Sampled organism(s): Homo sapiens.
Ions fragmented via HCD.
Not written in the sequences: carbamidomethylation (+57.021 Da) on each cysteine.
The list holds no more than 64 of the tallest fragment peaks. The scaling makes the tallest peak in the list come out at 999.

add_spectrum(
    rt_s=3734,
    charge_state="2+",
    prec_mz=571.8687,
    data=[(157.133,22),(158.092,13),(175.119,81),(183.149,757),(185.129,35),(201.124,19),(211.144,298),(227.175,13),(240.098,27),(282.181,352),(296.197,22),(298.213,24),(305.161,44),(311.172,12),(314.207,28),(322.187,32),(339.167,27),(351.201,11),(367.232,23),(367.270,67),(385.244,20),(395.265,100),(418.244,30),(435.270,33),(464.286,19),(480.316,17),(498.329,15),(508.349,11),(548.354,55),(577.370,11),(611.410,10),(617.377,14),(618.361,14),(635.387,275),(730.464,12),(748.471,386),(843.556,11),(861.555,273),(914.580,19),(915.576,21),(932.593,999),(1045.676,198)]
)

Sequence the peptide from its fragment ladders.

Precursor at m/z 571.8687 and 2+, hence neutral mass 1141.723 Da.

y ions: C-terminus first, starting mass water plus a proton (19.018):
y1 175.119: +156.101 = R
y2 322.187: +147.068 = F
y3 435.270: +113.083 = L/I
y4 548.354: +113.084 = L/I
y5 635.387: +87.033 = S
y6 748.471: +113.084 = L/I
y7 861.555: +113.084 = L/I
y8 932.593: +71.038 = A
y9 1045.676: +113.083 = L/I
What is left from the last y ion to MH+: 97.05 = P

Take a proton (1.007) as the start and read the b series from the N-terminus:
b2 211.144: +210.137 = maybe L/I + P; order not shown
b3 282.181: +71.037 = A
b4 395.265: +113.084 = L/I
b5 508.349: +113.084 = L/I

Assigned peptide PIALLSLLFR, theoretical mass 1141.722 Da. The ladders do not distinguish L from I.

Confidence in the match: 0.99
Peak assignments: 157.133 (internal IA-CO), 158.092 (y_1-NH3), 175.119 (y_1), 183.149 (a_2), 185.129 (internal IA), 201.124 (internal LS), 211.144 (b_2), 227.175 (internal LL), 282.181 (b_3), 296.197 (internal LLS-H2O), 298.213 (internal IAL), 305.161 (y_2-NH3), 314.207 (internal LLS), 322.187 (y_2), 367.270 (a_4), 385.244 (internal ALLS), 395.265 (b_4), 418.244 (y_3-NH3), 435.270 (y_3), 508.349 (b_5), 548.354 (y_4), 577.370 (b_6-H2O), 617.377 (y_5-H2O), 618.361 (y_5-NH3), 635.387 (y_5), 730.464 (y_6-H2O), 748.471 (y_6), 861.555 (y_7), 914.580 (y_8-H2O), 915.576 (y_8-H2O isotope), 932.593 (y_8), 1045.676 (y_9)